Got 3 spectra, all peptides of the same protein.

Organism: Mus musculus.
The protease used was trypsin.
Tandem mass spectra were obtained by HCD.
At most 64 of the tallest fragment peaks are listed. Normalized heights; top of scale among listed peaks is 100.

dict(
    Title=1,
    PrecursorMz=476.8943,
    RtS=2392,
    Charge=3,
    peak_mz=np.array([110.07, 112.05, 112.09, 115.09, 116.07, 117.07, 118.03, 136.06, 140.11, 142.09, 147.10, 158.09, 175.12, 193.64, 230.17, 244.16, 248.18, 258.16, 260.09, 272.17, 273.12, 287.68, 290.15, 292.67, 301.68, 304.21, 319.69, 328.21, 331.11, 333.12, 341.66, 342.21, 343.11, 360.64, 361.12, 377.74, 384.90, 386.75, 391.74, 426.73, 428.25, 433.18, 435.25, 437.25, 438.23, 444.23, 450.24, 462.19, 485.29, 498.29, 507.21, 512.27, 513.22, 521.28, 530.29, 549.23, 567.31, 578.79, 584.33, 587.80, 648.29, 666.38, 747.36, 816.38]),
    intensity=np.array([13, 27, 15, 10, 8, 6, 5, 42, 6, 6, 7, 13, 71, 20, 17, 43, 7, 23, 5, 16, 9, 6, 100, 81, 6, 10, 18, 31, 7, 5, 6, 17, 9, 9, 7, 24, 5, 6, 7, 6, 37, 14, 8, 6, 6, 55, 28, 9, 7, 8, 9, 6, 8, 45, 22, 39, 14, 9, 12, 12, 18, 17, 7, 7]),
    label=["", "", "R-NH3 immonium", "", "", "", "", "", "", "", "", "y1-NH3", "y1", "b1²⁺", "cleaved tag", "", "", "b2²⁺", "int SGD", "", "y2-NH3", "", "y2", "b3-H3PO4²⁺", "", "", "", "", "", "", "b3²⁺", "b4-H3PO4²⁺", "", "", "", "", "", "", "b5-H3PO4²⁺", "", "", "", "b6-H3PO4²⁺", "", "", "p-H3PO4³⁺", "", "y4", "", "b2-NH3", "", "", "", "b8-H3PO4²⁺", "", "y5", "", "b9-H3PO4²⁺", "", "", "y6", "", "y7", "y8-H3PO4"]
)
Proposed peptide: (tmt)-RES(ph)VVSGDDR
Conf.: 99%

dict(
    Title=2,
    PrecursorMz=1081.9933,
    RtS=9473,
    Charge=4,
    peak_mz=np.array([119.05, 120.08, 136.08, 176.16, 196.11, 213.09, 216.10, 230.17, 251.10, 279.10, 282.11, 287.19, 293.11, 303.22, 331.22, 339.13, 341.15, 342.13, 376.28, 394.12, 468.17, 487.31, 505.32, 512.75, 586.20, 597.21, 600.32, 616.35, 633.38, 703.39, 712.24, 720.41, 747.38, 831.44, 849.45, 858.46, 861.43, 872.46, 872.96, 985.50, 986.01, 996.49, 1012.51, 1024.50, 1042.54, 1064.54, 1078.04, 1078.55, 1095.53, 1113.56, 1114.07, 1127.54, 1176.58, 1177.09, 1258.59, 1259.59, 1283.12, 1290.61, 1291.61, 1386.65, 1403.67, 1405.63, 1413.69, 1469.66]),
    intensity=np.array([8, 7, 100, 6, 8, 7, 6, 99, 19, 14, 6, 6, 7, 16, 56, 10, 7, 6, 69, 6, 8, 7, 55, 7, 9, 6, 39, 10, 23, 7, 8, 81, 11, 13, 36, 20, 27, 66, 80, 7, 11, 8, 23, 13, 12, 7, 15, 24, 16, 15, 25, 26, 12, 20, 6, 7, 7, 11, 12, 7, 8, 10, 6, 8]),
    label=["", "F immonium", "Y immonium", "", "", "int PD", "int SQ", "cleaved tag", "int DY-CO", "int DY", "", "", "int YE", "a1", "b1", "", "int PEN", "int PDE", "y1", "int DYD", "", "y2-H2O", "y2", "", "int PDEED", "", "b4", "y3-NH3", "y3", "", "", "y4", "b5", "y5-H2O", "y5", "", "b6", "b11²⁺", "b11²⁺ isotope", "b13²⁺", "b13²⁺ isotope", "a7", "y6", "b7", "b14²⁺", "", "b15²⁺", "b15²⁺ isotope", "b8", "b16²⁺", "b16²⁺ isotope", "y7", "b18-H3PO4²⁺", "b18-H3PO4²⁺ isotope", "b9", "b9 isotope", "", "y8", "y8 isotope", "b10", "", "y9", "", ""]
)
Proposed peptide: (tmt)-TPGDFNYAYQK(tmt)PENAAGS(ph)PDEEDYDYESQEK(tmt)
Conf.: 99%

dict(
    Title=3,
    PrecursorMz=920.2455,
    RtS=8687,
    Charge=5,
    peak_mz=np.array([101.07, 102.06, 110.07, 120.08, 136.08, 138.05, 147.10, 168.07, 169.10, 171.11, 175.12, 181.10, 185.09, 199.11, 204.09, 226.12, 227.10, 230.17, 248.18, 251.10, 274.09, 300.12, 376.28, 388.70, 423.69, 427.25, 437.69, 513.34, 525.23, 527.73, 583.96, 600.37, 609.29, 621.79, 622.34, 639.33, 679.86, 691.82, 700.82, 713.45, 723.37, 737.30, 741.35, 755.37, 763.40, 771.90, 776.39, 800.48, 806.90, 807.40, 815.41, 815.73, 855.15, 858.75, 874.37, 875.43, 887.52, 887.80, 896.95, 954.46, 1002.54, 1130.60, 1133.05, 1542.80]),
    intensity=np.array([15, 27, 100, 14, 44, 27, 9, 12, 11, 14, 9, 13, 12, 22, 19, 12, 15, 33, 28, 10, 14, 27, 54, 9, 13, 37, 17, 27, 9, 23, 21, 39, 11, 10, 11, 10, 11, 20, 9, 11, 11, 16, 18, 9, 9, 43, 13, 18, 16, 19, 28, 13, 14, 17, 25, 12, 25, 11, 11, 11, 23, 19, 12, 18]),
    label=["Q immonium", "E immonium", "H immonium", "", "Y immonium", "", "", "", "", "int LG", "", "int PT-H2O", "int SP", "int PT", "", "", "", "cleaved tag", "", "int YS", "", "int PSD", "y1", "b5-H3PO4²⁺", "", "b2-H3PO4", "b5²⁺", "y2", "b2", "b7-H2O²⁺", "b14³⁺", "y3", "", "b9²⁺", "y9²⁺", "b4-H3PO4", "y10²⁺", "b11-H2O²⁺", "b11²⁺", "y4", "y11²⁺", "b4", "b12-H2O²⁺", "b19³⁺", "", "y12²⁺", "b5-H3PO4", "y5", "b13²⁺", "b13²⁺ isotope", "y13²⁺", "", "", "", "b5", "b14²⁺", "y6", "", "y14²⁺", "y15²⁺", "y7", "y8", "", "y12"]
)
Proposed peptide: (tmt)-QS(ph)PDHPTLGASVLHITENGPTEVDYSPSDIQDSSLSHK(tmt)
Conf.: 99%

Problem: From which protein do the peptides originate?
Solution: Microtubule-associated protein 1B (Map1b, P14873).